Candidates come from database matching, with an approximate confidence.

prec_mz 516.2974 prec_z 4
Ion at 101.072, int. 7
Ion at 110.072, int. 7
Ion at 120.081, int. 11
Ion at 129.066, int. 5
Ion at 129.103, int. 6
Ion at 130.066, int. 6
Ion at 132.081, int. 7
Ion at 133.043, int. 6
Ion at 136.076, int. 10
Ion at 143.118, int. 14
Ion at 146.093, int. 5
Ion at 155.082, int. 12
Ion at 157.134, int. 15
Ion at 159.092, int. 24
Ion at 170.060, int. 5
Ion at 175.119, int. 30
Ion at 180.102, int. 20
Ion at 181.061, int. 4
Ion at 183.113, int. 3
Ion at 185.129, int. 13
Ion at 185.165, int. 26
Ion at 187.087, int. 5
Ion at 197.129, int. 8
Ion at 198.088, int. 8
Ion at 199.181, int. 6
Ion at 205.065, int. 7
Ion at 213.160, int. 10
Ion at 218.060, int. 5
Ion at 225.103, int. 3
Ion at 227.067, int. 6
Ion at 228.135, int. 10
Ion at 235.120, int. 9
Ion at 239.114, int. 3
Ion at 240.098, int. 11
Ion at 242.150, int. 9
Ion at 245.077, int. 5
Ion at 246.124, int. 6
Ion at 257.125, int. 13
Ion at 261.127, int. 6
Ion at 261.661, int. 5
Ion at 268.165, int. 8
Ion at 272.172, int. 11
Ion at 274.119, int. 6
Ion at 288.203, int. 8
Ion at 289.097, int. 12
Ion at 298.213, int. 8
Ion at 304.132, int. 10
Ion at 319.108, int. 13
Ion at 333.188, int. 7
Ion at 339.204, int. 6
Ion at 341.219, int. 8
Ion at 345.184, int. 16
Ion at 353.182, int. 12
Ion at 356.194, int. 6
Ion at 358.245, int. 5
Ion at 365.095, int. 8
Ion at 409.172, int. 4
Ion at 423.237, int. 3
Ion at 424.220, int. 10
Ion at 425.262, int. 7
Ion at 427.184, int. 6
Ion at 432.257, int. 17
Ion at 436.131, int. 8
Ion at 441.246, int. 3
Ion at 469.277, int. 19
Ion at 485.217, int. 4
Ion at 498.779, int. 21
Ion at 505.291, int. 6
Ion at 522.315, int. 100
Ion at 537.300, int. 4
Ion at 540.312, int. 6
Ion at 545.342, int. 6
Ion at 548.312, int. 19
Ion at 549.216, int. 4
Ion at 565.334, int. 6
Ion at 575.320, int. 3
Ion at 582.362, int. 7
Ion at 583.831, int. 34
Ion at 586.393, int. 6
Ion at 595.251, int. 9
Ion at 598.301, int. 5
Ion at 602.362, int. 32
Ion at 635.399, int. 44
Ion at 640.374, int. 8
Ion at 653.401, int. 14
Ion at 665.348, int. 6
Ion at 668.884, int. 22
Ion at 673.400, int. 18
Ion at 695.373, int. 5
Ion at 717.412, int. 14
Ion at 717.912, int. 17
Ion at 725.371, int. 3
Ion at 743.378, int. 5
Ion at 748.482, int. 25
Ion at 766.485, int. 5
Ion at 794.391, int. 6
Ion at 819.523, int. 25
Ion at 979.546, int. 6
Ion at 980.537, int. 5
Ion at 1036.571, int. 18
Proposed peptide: IVQQIAILM(ox)GC(cam)AILPHLR 99%
PTMs: oxidation on M9 and carbamidomethylation on C11; Calculated mass: 2061.1591 Da; Precursor error: +0.7 ppm; Matched intensity: 39%; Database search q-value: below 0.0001; Measured neutral mass: 2061.160 Da; Order not fixed by the main ion series: I1-V2, L8-M9
Peak assignments: 101.07 is immonium Q; 110.07 is immonium H; 133.04 is immonium C(cam); 175.12 is y1; 185.17 is a2; 213.16 is b2; 261.66 is y4 2+; 288.20 is y2; 289.10 is int(GC(cam)A); 298.21 is int(IAI); 341.22 is b3; 356.19 is int(VQQ); 365.10 is int(M(ox)GC(cam)); 425.26 is y3; 436.13 is int(M(ox)GC(cam)A); 441.25 is int(QQIA); 469.28 is b4; 505.29 is y4-NH3; 522.32 is y4; 565.33 is b5-NH3; 582.36 is b5; 635.40 is y5; 653.40 is b6; 748.48 is y6; 766.49 is b7; 819.52 is y7; 979.55 is y8; 1036.57 is y9

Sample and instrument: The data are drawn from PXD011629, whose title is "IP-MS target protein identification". Antibody cross-linked to CNBr-activated Sepharose 4B, pull-down from membrane or nuclear extracts; target band excised from Coomassie-stained SDS-PAGE, in-gel digested; LC-MS/MS on Q Exactive or LTQ Orbitrap Velos. Experimental condition: material: SDS-PAGE gel band of immunoprecipitate; treatment: immunoprecipitation with monoclonal antibody; extract: antibody pull-down, in-gel digest. The protease here was trypsin. Fragmentation | HCD.